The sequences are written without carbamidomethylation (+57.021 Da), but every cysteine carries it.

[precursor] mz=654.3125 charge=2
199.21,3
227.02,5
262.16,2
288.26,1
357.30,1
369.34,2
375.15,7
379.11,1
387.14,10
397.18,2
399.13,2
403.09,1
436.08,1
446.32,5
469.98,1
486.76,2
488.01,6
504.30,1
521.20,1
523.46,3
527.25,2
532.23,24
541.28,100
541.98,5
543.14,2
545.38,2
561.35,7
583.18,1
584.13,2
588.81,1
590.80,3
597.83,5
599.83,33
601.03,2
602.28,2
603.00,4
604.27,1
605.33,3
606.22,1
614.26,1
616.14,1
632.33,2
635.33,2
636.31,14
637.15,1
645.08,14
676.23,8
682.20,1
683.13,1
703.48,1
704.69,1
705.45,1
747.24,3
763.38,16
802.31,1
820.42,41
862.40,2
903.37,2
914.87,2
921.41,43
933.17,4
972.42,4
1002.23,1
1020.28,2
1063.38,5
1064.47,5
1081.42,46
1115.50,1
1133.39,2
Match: LICTGSDDASLR
P(correct): 99%
Molecular formula: C52H90N16O21S | Theoretical neutral mass: 1306.6187 Da | Mass error: -6.3 ppm | Intensity explained: 74% | Bonds covered: 10 of 11 | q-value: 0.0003 | Measured neutral mass: 1306.610 Da | Residues the ladder does not order: S10-L11
Peak annotations:
541.28 → y10²⁺
1081.42 → y10
921.41 → y9
820.42 → y8
532.23 → y10-H2O²⁺
763.38 → y7
645.08 → precursor-H2O²⁺
387.14 → b3
676.23 → y6
561.35 → y5
375.15 → y3
488.01 → b4
227.02 → b2
597.83 → y11²⁺
446.32 → y4
1063.38 → y10-H2O
933.17 → b9
747.24 → b7
199.21 → a2
862.40 → b8
545.38 → b5
632.33 → b6
903.37 → y9-H2O
527.25 → b5-H2O
1133.39 → b11

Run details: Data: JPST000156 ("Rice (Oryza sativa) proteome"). The sample was sourced from Oryza sativa. Sample conditions: material: undifferentiated cultured cells; extract: tryptic digest; fraction: IEF fraction 1. Digest: trypsin. MS used: LTQ Orbitrap. Expect fragment mass errors of up to 0.5 m/z.